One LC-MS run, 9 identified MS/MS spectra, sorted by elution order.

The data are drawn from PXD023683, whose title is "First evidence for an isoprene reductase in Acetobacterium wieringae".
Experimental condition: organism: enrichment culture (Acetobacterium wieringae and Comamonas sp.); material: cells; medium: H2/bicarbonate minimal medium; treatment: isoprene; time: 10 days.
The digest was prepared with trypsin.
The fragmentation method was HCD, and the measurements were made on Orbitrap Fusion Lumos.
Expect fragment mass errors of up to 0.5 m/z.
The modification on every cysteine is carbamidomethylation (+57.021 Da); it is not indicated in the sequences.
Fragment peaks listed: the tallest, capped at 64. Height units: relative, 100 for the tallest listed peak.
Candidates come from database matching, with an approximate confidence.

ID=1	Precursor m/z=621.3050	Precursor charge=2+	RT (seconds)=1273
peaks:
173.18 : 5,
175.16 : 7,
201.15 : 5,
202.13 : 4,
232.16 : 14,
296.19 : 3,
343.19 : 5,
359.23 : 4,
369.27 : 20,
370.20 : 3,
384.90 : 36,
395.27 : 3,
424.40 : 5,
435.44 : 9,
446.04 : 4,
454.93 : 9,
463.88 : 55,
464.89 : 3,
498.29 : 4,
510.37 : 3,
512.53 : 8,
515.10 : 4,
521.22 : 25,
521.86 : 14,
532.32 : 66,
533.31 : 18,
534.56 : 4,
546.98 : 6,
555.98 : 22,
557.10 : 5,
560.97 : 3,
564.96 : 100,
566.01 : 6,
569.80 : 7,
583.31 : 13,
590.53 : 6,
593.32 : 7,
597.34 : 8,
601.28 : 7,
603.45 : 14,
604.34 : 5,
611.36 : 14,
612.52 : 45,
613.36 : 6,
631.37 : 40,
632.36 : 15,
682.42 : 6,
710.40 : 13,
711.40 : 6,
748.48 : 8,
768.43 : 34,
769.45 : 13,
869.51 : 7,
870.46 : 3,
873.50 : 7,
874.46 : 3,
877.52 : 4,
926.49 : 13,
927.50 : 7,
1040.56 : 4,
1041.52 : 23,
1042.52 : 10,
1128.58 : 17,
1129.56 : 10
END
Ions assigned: y1 = 175.16; y2 = 232.16; y3 = 369.27; y4 = 532.32; y5 = 631.37; y6 = 768.43; y6(2+) = 384.90; y7 = 869.51; y7(2+) = 435.44; y8 = 926.49; y8(2+) = 463.88; y9 = 1041.52; y9(2+) = 521.22; y10 = 1128.58; y10(2+) = 564.96; b2 = 201.15; b6 = 611.36; b7 = 710.40; b8 = 873.50; y8-18(2+) = 454.93; y9-18(2+) = 512.53; y10-18(2+) = 555.98; b6-18 = 593.32; a2 = 173.18; a6 = 583.31; a7 = 682.42; prec-18(2+) = 612.52; y3+i = 370.20; y4+i = 533.31; y5+i = 632.36; b7+i = 711.40; y6+i = 769.45; y7+i = 870.46; b8+i = 874.46; y8+i = 927.50; y9+i = 1042.52; y10+i = 1129.56
Possible identities:
1. ISDGTHVYHGR	0.99

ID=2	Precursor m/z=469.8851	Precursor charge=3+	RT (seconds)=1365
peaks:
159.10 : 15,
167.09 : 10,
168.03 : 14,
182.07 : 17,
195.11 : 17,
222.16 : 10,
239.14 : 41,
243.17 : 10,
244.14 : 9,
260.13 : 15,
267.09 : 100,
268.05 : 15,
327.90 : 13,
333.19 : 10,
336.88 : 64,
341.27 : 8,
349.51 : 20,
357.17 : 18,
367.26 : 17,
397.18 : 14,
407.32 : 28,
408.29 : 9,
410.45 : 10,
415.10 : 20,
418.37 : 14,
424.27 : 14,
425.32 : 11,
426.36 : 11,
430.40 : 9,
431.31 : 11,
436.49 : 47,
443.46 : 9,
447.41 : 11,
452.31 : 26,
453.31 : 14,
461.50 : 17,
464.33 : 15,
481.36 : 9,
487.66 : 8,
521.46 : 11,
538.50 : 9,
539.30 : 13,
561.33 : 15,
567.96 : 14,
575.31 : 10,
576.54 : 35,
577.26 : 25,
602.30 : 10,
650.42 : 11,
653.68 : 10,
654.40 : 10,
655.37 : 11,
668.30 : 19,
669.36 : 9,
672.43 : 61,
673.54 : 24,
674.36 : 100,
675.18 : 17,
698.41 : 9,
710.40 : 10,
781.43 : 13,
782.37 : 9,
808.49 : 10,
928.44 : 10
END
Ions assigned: y2 = 333.19; y3 = 447.41; y4 = 561.33; y5 = 698.41; y6(2+) = 407.32; y7 = 928.44; y8(2+) = 521.46; y10(3+) = 436.49; b2 = 239.14; b3 = 367.26; b6 = 710.40; b7(2+) = 424.27; b8(2+) = 481.36; b9(2+) = 538.50; y9-18(2+) = 576.54; Imm-W = 159.10
Possible identities:
1. THQIDDHNNWK	0.99

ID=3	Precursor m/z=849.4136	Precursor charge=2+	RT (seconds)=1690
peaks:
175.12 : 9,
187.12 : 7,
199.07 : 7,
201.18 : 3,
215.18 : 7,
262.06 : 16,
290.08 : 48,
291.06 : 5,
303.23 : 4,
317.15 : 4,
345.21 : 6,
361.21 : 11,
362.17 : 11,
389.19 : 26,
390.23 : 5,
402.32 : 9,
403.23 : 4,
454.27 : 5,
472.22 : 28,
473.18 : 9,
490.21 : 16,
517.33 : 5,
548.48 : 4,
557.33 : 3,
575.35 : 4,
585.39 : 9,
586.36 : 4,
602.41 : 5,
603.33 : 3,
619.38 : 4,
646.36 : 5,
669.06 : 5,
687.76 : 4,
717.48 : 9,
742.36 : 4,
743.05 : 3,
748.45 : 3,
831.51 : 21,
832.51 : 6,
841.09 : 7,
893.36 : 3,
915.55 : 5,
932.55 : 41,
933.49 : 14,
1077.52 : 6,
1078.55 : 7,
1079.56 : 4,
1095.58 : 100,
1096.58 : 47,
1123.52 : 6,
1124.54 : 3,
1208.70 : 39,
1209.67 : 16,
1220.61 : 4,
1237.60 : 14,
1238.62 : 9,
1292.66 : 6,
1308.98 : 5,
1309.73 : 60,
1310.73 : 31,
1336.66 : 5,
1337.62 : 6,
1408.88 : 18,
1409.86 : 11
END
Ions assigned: y1 = 175.12; y2 = 303.23; y3 = 402.32; y4 = 517.33; y5 = 646.36; y6 = 717.48; y7 = 831.51; y8 = 932.55; y9 = 1095.58; y9(2+) = 548.48; y10 = 1208.70; y11 = 1309.73; y12 = 1408.88; b2 = 290.08; b3 = 389.19; b4 = 490.21; b5 = 603.33; y8-17 = 915.55; y9-18 = 1077.52; y9-17 = 1078.55; y11-17 = 1292.66; b4-18 = 472.22; b5-18 = 585.39; b6-18 = 748.45; a2 = 262.06; a3 = 361.21; a5 = 575.35; b3+i = 390.23; b4-18+i = 473.18; b5-18+i = 586.36; y7+i = 832.51; y8+i = 933.49; y9-17+i = 1079.56; y9+i = 1096.58; y10+i = 1209.67; y11+i = 1310.73; y12+i = 1409.86
Possible identities:
1. CEVTIYTNAEDVKR	0.99

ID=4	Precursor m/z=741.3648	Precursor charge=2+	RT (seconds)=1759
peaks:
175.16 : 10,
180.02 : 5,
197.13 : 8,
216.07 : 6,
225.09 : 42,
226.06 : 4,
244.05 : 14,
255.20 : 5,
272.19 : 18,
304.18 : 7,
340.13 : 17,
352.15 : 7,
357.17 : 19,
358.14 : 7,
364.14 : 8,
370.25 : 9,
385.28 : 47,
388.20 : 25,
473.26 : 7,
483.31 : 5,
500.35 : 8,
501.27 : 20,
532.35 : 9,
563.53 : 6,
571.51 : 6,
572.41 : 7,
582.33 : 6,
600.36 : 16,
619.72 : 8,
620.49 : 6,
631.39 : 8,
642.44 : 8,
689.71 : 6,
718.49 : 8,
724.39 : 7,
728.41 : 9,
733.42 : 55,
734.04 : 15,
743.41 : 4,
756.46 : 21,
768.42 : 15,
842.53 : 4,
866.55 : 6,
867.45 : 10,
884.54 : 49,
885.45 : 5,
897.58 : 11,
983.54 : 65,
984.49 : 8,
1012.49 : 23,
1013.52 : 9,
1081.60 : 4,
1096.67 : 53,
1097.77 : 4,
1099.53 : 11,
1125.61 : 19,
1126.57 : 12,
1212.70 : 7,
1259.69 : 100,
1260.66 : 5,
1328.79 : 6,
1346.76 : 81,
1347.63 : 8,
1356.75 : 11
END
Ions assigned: y1 = 175.16; y2 = 304.18; y4 = 532.35; y5 = 631.39; y6 = 768.42; y7 = 897.58; y8 = 1012.49; y9 = 1125.61; y9(2+) = 563.53; y10(2+) = 619.72; b2 = 244.05; b3 = 357.17; b3-17 = 340.13; a2 = 216.07; y8+i = 1013.52; y9+i = 1126.57
Possible identities:
1. NELLDEHVVEER	0.90

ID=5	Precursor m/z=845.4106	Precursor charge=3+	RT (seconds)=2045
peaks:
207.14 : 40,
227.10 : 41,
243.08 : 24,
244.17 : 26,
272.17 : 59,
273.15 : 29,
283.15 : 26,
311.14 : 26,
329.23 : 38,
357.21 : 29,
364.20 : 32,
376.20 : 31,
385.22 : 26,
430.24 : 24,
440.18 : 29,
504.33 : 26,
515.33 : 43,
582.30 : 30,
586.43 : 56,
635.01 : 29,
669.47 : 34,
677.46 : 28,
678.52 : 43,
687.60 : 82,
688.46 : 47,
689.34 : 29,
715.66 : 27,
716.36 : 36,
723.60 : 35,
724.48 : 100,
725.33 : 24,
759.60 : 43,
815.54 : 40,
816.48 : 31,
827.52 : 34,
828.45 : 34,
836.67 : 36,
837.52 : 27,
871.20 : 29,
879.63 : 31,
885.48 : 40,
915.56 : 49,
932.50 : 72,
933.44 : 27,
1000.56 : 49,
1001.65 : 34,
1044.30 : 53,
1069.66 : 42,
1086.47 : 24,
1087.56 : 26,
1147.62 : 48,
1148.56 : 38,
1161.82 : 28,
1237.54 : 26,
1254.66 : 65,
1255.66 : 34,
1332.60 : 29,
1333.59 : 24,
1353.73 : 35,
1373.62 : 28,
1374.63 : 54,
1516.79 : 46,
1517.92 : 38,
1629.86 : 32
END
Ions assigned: y3 = 376.20; y5 = 586.43; y6 = 687.60; y9 = 932.50; y10 = 1069.66; y12 = 1254.66; y13 = 1353.73; y13(2+) = 677.46; y14 = 1516.79; y15 = 1629.86; y15(2+) = 815.54; y16(2+) = 879.63; y19(2+) = 1044.30; y2-18 = 244.17; b4-18 = 283.15; b5-18 = 430.24; b10-18 = 1000.56; b14-18(2+) = 724.48; y6+i = 688.46; y9+i = 933.44; b10-18+i = 1001.65; y12+i = 1255.66; y14+i = 1517.92
Possible identities:
1. GGVSFEEAQIYVNAHGTSTPLNDK	0.90

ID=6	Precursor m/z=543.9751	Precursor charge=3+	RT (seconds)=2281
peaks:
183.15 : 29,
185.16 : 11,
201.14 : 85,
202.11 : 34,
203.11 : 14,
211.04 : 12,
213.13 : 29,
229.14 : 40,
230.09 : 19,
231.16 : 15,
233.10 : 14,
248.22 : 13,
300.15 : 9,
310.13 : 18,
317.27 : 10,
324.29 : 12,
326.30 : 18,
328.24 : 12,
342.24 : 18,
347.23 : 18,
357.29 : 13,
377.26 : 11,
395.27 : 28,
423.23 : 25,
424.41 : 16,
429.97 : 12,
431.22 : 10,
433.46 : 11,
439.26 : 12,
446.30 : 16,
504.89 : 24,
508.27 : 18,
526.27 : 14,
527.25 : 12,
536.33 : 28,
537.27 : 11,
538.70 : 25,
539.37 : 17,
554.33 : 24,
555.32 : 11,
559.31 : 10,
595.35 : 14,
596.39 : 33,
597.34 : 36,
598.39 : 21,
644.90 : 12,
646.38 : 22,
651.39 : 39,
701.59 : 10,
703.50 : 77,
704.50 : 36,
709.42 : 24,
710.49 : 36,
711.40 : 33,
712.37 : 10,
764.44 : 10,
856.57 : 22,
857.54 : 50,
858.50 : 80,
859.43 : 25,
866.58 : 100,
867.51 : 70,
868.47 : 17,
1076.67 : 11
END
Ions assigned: y2 = 248.22; y3 = 347.23; y4 = 446.30; y5 = 559.31; y6 = 646.38; y7 = 703.50; y8 = 866.58; y10 = 1076.67; y11(2+) = 596.39; y12(2+) = 644.90; y13(2+) = 701.59; b2 = 229.14; b3 = 342.24; b4 = 439.26; b5 = 554.33; b6 = 651.39; b7 = 764.44; a2 = 201.14; b5-18 or b10(2+) = 536.33; b5+i = 555.32; y7+i = 704.50; y8+i = 867.51
Possible identities:
1. EVLPDPIYGSIVVTK	0.99

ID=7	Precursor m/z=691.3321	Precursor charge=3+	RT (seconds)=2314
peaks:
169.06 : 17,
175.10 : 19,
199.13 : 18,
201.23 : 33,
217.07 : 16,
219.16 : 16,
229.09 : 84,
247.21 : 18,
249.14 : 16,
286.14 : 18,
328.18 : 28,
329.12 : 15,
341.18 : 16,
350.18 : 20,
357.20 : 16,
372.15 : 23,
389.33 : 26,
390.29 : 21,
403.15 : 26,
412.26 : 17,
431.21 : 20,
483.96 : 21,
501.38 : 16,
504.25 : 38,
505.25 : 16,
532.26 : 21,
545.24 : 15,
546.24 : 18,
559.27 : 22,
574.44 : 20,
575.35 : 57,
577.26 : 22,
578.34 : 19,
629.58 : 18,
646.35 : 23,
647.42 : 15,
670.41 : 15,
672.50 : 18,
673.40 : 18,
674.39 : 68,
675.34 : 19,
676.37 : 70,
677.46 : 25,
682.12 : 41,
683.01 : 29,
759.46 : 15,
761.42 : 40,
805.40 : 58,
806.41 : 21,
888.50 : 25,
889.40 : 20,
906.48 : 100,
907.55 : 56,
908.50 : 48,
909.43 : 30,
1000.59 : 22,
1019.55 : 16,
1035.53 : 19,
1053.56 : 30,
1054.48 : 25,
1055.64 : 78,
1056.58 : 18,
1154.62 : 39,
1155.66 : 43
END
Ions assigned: y3 = 390.29; y4 = 504.25; y5 = 575.35; y6 = 676.37; y7 = 805.40; y9 = 1053.56; b3 = 350.18; b5 = 577.26; b9 = 1019.55; y9-18 = 1035.53; b2-18 = 169.06; b4-18 = 431.21; b5-18 = 559.27; b7-18 = 759.46; b9-18(2+) = 501.38; b8-18 or y8-18 = 888.50; y8 or b8 = 906.48; y4+i = 505.25; y6+i = 677.46; y7+i = 806.41; y9+i = 1054.48
Possible identities:
1. EGYVQISEIFTETANNEK	0.99

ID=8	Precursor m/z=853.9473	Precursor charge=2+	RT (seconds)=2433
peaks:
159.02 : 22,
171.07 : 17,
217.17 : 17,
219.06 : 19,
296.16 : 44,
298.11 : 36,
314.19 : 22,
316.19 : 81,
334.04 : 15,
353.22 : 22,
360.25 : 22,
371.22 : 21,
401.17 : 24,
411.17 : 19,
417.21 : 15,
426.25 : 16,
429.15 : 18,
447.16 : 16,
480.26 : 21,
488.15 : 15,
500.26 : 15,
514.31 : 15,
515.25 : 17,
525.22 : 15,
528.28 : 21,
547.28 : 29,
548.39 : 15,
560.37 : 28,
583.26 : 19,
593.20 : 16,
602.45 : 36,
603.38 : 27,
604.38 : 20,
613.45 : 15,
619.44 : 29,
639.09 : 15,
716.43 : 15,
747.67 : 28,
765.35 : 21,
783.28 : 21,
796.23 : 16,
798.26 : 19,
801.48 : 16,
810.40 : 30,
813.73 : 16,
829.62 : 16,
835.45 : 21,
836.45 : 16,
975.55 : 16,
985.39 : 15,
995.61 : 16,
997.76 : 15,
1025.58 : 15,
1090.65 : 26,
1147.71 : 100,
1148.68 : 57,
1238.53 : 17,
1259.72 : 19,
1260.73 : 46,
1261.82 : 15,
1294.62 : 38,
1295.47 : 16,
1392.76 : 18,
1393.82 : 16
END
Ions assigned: y5 = 547.28; y9 = 975.55; y10 = 1090.65; y11 = 1147.71; y12 = 1260.73; b3 = 316.19; b4 = 447.16; b5 = 560.37; y2-17 = 217.17; b3-18 = 298.11; b4-18 = 429.15; y11+i = 1148.68; y12+i = 1261.82
Possible identities:
1. LDSMIGDDLSLSLISK	0.90

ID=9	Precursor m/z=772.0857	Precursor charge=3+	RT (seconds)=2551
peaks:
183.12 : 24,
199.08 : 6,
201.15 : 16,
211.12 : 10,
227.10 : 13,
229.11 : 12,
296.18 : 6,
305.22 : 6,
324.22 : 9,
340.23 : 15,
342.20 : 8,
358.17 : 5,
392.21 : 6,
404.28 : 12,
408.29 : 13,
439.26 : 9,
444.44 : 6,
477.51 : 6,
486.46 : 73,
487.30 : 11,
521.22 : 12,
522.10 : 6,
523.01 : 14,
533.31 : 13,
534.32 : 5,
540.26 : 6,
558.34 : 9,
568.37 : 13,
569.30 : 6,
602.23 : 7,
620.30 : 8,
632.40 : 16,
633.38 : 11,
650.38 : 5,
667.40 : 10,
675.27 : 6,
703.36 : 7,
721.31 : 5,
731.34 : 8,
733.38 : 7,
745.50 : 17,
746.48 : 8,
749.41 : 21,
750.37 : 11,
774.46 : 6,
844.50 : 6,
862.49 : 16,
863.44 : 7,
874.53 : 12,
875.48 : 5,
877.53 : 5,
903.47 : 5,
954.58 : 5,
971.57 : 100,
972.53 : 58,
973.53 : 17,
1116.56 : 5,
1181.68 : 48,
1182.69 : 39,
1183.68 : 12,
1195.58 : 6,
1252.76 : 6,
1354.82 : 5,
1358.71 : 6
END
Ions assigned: y3 = 305.22; y4 = 404.28; y5 = 533.31; y6 = 632.40; y7 = 745.50; y8 = 874.53; y9 = 971.57; y9(2+) = 486.46; y11 = 1181.68; y12 = 1252.76; b2 = 229.11; b3 = 342.20; b5 = 620.30; b6 = 749.41; b7 = 862.49; y9-17 = 954.58; y15-18(2+) = 774.46; b2-18 = 211.12; b3-18 = 324.22; b5-18 = 602.23; b6-18 = 731.34; b7-18 = 844.50; b10-18(2+) = 558.34; a2 = 201.15; y5+i = 534.32; y7+i = 746.48; b6+i = 750.37; b7+i = 863.44; y8+i = 875.48; y9+i = 972.53; y11+i = 1182.69
Possible identities:
1. EVIYDEIVTAPIPEIVEVGTK	0.99